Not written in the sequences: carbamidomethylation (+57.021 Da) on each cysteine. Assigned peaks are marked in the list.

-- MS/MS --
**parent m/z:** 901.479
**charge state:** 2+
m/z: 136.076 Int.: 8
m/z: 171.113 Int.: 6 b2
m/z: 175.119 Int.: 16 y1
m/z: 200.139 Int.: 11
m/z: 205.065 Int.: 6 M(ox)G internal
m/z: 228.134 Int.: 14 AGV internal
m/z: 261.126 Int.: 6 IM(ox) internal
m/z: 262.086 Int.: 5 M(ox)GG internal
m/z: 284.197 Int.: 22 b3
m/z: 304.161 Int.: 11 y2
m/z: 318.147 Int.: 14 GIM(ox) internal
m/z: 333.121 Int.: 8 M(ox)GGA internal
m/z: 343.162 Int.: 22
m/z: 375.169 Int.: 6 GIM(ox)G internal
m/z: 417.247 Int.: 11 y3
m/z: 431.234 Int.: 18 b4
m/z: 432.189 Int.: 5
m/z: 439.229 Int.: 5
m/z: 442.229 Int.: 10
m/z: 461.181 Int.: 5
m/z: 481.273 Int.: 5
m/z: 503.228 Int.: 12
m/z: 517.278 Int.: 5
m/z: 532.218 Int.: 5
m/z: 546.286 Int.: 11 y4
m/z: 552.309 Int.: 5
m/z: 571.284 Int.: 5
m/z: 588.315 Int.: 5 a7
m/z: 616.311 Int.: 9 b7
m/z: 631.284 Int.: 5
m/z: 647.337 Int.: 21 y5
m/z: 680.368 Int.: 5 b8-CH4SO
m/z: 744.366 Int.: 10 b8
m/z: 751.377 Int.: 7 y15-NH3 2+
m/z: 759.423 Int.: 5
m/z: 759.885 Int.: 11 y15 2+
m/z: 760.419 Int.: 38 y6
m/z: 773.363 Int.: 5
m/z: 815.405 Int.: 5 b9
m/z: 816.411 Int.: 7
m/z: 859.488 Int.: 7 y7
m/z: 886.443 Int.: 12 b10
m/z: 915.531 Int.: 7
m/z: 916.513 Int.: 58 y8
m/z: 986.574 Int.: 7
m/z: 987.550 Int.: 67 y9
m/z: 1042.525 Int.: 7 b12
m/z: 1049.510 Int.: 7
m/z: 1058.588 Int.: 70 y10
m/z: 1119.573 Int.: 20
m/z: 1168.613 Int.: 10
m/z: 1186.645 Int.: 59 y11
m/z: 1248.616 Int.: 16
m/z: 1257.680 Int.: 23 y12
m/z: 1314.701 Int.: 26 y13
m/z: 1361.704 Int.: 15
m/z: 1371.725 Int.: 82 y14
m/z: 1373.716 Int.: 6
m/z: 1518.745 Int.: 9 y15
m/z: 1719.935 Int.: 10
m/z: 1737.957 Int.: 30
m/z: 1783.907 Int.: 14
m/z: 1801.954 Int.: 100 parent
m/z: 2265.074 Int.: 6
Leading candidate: IGIM(ox)GGAQAAGVLTQ(deam)IER (confident)
Modifications: oxidation on M4 and deamidation on Q15; Molecular formula: C76H132N22O26S; Theoretical neutral mass: 1800.9404 Da; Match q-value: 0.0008; Observed mass: 1800.943 Da; Order not fixed by the main ion series: I1-G2

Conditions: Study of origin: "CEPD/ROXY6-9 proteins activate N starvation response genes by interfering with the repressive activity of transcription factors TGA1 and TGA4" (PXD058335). Taxon: Arabidopsis thaliana. Sample conditions: strain: Col-0; material: root; treatment: biotin 150 µM, 1 h; extract: streptavidin pull-down of biotinylated proteins. Proteolysis: trypsin. Source instrument: Q Exactive HF. The software merged each recognised isotope cluster into one peak at charge 1.